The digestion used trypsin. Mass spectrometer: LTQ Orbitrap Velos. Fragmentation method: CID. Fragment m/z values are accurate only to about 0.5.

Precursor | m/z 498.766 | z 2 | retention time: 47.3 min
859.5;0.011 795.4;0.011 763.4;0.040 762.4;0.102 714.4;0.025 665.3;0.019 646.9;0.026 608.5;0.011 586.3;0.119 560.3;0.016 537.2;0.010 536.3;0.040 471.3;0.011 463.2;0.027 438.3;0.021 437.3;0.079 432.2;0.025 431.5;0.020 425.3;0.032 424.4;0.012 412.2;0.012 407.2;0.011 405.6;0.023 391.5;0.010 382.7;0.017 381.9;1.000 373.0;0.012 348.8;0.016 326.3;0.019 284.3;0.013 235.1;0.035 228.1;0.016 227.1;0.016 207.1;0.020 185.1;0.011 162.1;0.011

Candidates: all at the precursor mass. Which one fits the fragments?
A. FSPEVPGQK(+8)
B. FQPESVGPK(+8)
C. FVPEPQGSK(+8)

A

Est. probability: 99%
Fragment annotation:
207.1  a2
235.1  b2
381.9  y7 2+
425.3  y8 2+
437.3  y4
438.3  y4 iso1
536.3  y5
537.2  y5 iso1
560.3  b5
714.4  b7
762.4  y7
763.4  y7 iso1